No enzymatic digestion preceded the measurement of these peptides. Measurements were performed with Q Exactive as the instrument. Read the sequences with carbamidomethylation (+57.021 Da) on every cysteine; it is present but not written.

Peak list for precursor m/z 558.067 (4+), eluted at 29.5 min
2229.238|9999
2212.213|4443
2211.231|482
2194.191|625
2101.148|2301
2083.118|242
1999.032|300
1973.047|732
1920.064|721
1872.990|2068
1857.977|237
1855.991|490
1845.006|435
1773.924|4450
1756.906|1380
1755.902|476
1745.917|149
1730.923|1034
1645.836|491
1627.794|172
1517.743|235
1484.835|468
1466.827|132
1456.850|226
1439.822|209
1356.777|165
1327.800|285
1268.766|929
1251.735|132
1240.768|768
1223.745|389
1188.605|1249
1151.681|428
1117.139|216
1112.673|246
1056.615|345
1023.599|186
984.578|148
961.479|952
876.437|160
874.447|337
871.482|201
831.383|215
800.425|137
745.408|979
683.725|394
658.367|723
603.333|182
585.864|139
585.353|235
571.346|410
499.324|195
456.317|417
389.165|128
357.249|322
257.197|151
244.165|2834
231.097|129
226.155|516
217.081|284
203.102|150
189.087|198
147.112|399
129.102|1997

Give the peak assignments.
147.112 -> y1, 244.165 -> y2, 357.249 -> y3, 456.317 -> y4, 571.346 -> y5, 658.367 -> y6, 745.408 -> y7, 874.447 -> y8, 961.479 -> y9, 1730.923 -> y16, 1973.047 -> y18, 2101.148 -> y19, 257.197 -> b2, 129.102 -> b2++, 499.324 -> b4, 1056.615 -> b9, 585.353 -> b10++, 1268.766 -> b11, 1484.835 -> b13, 1773.924 -> b16, 1872.990 -> b17, 2083.118 -> b19, 226.155 -> y2-H2O, 1151.681 -> b10-H2O, 1251.735 -> b11-NH3, 1466.827 -> b13-H2O, 1755.902 -> b16-H2O, 1756.906 -> b16-NH3, 1855.991 -> b17-NH3, 1240.768 -> a11, 1456.850 -> a13, 1845.006 -> a17, 2229.238 -> p, 189.087 -> SE-CO internal, 203.102 -> ET-CO internal, 217.081 -> SE internal, 231.097 -> ET internal, 389.165 -> SSDV internal

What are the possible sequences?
{"KKIETRDGKLVSESSDVLPK": "near certain"}